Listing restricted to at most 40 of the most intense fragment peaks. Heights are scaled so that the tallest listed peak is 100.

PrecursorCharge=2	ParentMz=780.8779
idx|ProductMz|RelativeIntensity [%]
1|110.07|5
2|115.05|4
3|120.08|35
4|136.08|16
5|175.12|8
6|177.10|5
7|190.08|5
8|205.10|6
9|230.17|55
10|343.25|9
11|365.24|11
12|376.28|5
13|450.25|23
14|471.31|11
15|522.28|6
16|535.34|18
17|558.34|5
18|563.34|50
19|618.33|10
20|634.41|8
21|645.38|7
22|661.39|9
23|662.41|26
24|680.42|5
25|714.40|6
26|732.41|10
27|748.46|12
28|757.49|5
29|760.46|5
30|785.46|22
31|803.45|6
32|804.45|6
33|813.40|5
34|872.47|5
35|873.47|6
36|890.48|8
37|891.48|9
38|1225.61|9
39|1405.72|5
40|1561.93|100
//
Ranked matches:
1) (+229.16)-LQSSSASYGGGFGGG (firm)
Mods: a TMT 6/10/11-plex tag on the N-terminus
Chemical formula: C64[13C]4H102N17[15N]O24
Monoisotopic mass: 1559.7419 Da
Share of listed intensity explained: 32%
Backbone bonds with an ion: 8 of 14
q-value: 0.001
Protein match: Keratin, type I cytoskeletal 13 (KRT13, P13646)
Residues: 5-19
Protein's organism: Homo sapiens
Measured neutral mass: 1559.741 Da
Peptide ends: one end was not made by the enzyme
Annotation:
mz,ion
115.05,y2-18
120.08,imm. F
136.08,imm. Y
190.08,y3
230.17,tag ion
343.25,b1
471.31,b2
558.34,b3
645.38,b4
714.40,b5-18
732.41,b5
803.45,b6
872.47,b7-18
890.48,b7

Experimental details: The sample was sourced from Homo sapiens. Sample details: material: esophageal biopsy; multiplexed: Barrett's esophagus, paired adjacent normal and non-Barrett's control biopsies. The enzyme used for digestion was trypsin. Instrument | Q Exactive HF-X. Note that fragments of known charge are reported as if singly charged.